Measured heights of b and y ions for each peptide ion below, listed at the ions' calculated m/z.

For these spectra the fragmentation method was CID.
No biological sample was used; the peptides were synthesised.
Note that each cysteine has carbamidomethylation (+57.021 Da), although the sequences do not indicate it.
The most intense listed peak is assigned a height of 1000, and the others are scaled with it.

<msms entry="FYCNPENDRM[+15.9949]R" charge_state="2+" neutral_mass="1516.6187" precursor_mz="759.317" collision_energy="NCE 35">
<mz>311.139 322.154 354.166 418.688 467.214 471.170 478.255 524.235 585.213 593.282 682.265 685.782 707.325 811.308 925.351 933.421 1040.378 1047.464 1196.479 1207.494 1343.514 1370.558</mz>
<I>96 107 81 16 146 197 1000 114 311 81 184 210 318 130 55 100 704 90 25 15 103 15</I>
<ion>"b_2" "y_2" "y_5^2" "y_6^2" "y_7^2" "b_3" "y_3" "y_8^2" "b_4" "y_4" "b_5" "y_10^2" "y_5" "b_6" "b_7" "y_7" "b_8" "y_8" "b_9" "y_9" "b_10" "y_10"</ion>
</msms>

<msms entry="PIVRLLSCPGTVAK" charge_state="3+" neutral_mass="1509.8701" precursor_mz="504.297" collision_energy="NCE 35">
<mz>147.113 159.113 211.144 218.150 233.660 238.147 286.674 290.202 310.213 317.218 346.745 366.689 390.261 410.205 418.266 466.314 470.276 475.287 518.802 547.313 572.340 579.398 597.837 601.340 647.371 650.874 682.890 692.482 707.416 732.371 779.514 819.403 932.487 939.544 1036.597 1045.571 1093.619 1194.666 1293.735</mz>
<I>3 1 53 13 13 8 86 18 6 9 72 39 38 10 9 19 101 32 4 12 372 24 30 49 10 1000 12 60 323 41 41 63 3 42 1 3 2 1 1</I>
<ion>"y_1" "y_3^2" "b_2" "y_2" "b_4^2" "y_5^2" "y_6^2" "b_5^2" "b_3" "y_3" "b_6^2" "y_7^2" "b_7^2" "y_8^2" "y_4" "b_4" "b_8^2" "y_5" "b_9^2" "b_10^2" "y_6" "b_5" "b_11^2" "y_11^2" "b_12^2" "y_12^2" "b_13^2" "b_6" "y_13^2" "y_7" "b_7" "y_8" "y_9" "b_8" "b_9" "y_10" "b_10" "b_11" "b_12"</ion>
</msms>

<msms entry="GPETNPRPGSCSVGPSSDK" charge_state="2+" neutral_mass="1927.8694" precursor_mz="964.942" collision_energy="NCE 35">
<mz>284.124 349.172 385.172 436.204 497.241 499.215 512.224 533.257 540.735 590.278 596.267 689.346 698.817 715.838 752.369 772.860 776.378 790.860 823.384 834.376 849.421 887.905 891.889 906.443 936.409 936.431 993.475 1023.441 1153.505 1177.515 1240.537 1333.616 1339.606 1396.627 1430.669 1493.680 1544.712 1580.712 1645.760 1667.744 1774.802 1782.771</mz>
<I>7 85 21 46 13 82 10 182 8 647 9 122 23 256 543 116 146 34 834 43 16 184 462 77 137 137 52 38 88 663 174 49 1000 367 506 19 83 49 37 28 9 53</I>
<ion>"b_3" "y_3" "b_4" "y_4" "b_10^2" "b_5" "y_10^2" "y_5" "y_11^2" "y_6" "b_6" "y_7" "b_14^2" "y_14^2" "b_7" "y_15^2" "y_8" "b_16^2" "y_16^2" "b_17^2" "b_8" "y_17^2" "b_18^2" "b_9" "y_9" "y_18^2" "b_10" "y_10" "b_11" "y_12" "b_12" "y_13" "b_13" "b_14" "y_14" "b_15" "y_15" "b_16" "y_16" "b_17" "y_17" "b_18"</ion>
</msms>

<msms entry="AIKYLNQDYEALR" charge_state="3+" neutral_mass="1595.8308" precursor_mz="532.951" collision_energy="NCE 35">
<mz>157.115 175.119 180.124 185.128 238.647 288.203 295.189 313.223 326.177 352.211 359.240 383.690 416.240 447.719 473.753 476.287 488.283 504.741 555.285 561.283 589.371 619.806 642.815 651.346 703.414 706.862 711.867 763.404 766.373 831.472 894.432 946.499 1109.563 1284.622</mz>
<I>50 42 6 66 3 61 5 45 75 27 185 19 46 121 320 66 339 154 123 28 131 135 193 273 98 1000 29 35 149 20 31 70 7 1</I>
<ion>"b_3^2" "y_1" "y_3^2" "b_2" "b_4^2" "y_2" "b_5^2" "b_3" "y_5^2" "b_6^2" "y_3" "y_6^2" "b_7^2" "y_7^2" "b_8^2" "b_4" "y_4" "y_8^2" "b_9^2" "y_9^2" "b_5" "b_10^2" "y_10^2" "y_5" "b_6" "y_11^2" "b_12^2" "y_12^2" "y_6" "b_7" "y_7" "b_8" "b_9" "y_10"</ion>
</msms>

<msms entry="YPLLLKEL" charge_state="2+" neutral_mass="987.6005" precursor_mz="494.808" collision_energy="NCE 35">
<mz>261.123 261.145 308.207 364.739 364.749 374.207 389.239 413.276 429.260 487.292 502.324 600.376 615.408 728.471 728.492 825.544 857.513</mz>
<I>227 227 2 59 59 147 158 1000 164 155 228 139 319 654 654 160 92</I>
<ion>"b_2" "y_2" "y_5^2" "b_6^2" "y_6^2" "b_3" "y_3" "y_7^2" "b_7^2" "b_4" "y_4" "b_5" "y_5" "b_6" "y_6" "y_7" "b_7"</ion>
</msms>

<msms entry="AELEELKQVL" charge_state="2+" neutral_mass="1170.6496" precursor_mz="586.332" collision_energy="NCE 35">
<mz>201.087 231.170 314.171 359.229 365.229 407.221 429.750 443.214 471.251 486.292 487.324 520.785 572.256 600.408 685.340 729.451 813.435 858.493 941.494 971.577 1040.562 1100.620</mz>
<I>34 59 30 24 1 10 1 42 515 69 155 1000 41 64 190 79 131 68 594 65 249 1</I>
<ion>"b_2" "y_2" "b_3" "y_3" "y_6^2" "b_7^2" "y_7^2" "b_4" "b_8^2" "y_8^2" "y_4" "b_9^2" "b_5" "y_5" "b_6" "y_6" "b_7" "y_7" "b_8" "y_8" "b_9" "y_9"</ion>
</msms>

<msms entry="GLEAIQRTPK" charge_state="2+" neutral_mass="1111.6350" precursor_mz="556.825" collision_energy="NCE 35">
<mz>171.113 244.166 300.155 315.190 345.213 371.193 384.722 407.251 435.246 471.772 484.277 501.314 528.314 612.335 629.373 742.457 768.436 813.494 869.484 942.537 966.537 1055.621</mz>
<I>176 419 197 25 135 488 14 773 20 764 237 504 134 278 1000 592 249 473 794 200 17 1</I>
<ion>"b_2" "y_2" "b_3" "y_5^2" "y_3" "b_4" "b_7^2" "y_7^2" "b_8^2" "y_8^2" "b_5" "y_4" "y_9^2" "b_6" "y_5" "y_6" "b_7" "y_7" "b_8" "y_8" "b_9" "y_9"</ion>
</msms>

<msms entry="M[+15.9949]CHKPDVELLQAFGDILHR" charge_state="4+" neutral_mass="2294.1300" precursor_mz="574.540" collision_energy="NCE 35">
<mz>175.119 180.120 213.135 223.070 224.098 237.470 262.440 269.677 286.492 287.117 295.463 308.073 310.171 312.178 327.190 335.644 338.477 355.701 376.172 393.157 425.262 428.247 429.235 442.691 445.132 456.553 464.754 471.261 480.232 504.284 507.213 528.783 529.255 538.346 542.626 548.262 563.755 585.325 586.604 617.676 620.297 624.299 641.867 653.373 663.362 670.280 684.326 706.388 707.680 710.394 716.705 719.844 755.922 785.307 793.379 813.436 821.889 857.463 861.962 879.403 884.375 928.500 935.945 992.487 994.539 1013.418 1061.016 1074.555 1126.502 1239.586</mz>
<I>68 11 44 18 15 8 55 94 22 36 36 43 31 173 101 35 92 153 63 85 365 112 408 162 134 185 240 119 214 194 182 294 294 499 361 469 760 102 126 209 751 160 210 323 436 163 789 223 119 909 95 1000 306 14 119 75 51 276 69 446 64 154 80 46 17 16 16 5 13 13</I>
<ion>"y_1" "y_4^3" "y_3^2" "b_3^2" "b_5^3" "y_6^3" "b_6^3" "y_4^2" "y_7^3" "b_4^2" "b_7^3" "b_2" "y_8^3" "y_2" "y_5^2" "b_5^2" "b_8^3" "y_6^2" "b_9^3" "b_6^2" "y_3" "y_11^3" "y_7^2" "b_7^2" "b_3" "b_11^3" "y_8^2" "y_12^3" "b_12^3" "y_13^3" "b_8^2" "y_9^2" "b_13^3" "y_4" "y_14^3" "b_14^3" "b_9^2" "y_10^2" "b_15^3" "y_16^3" "b_10^2" "b_16^3" "y_11^2" "y_5" "y_17^3" "b_5" "b_11^2" "y_12^2" "b_18^3" "y_6" "y_18^3" "b_12^2" "y_13^2" "b_6" "b_13^2" "y_14^2" "b_14^2" "y_7" "y_15^2" "b_15^2" "b_7" "y_8" "b_16^2" "b_17^2" "y_17^2" "b_8" "b_18^2" "y_18^2" "b_9" "b_10"</ion>
</msms>

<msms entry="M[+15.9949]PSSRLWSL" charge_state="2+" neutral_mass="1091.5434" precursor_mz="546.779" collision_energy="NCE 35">
<mz>219.134 245.095 288.134 332.127 344.676 381.219 405.213 419.159 424.735 437.716 473.261 481.232 518.297 575.261 674.398 688.345 761.430 848.462 874.424 945.515 961.456</mz>
<I>474 410 12 68 25 16 233 31 102 596 231 1000 116 113 98 328 374 715 653 257 127</I>
<ion>"y_2" "b_2" "b_5^2" "b_3" "b_6^2" "y_6^2" "y_3" "b_4" "y_7^2" "b_7^2" "y_8^2" "b_8^2" "y_4" "b_5" "y_5" "b_6" "y_6" "y_7" "b_7" "y_8" "b_8"</ion>
</msms>

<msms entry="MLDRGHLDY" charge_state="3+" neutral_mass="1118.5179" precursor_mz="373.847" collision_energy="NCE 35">
<mz>182.081 245.132 274.129 287.144 297.108 355.674 360.159 380.690 410.192 412.216 438.204 469.729 494.746 516.260 547.251 573.281 604.273 710.340 760.374</mz>
<I>125 27 1 8 45 59 8 6 5 56 189 419 1000 2 1 2 1 3 1</I>
<ion>"y_1" "b_2" "y_4^2" "b_5^2" "y_2" "b_6^2" "b_3" "y_6^2" "y_3" "b_7^2" "y_7^2" "b_8^2" "y_8^2" "b_4" "y_4" "b_5" "y_5" "b_6" "y_6"</ion>
</msms>

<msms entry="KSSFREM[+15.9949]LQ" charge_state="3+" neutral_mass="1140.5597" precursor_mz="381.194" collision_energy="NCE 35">
<mz>147.076 216.134 260.160 303.166 303.672 346.673 368.193 407.196 420.208 441.711 450.235 463.724 498.253 507.240 536.238 606.336 692.340 735.378 926.440</mz>
<I>131 9 34 24 16 21 15 9 7 285 19 10 1000 279 10 2 1 1 1</I>
<ion>"y_1" "b_2" "y_2" "b_3" "b_5^2" "y_5^2" "b_6^2" "y_3" "y_6^2" "b_7^2" "b_4" "y_7^2" "b_8^2" "y_8^2" "y_4" "b_5" "y_5" "b_6" "y_7"</ion>
</msms>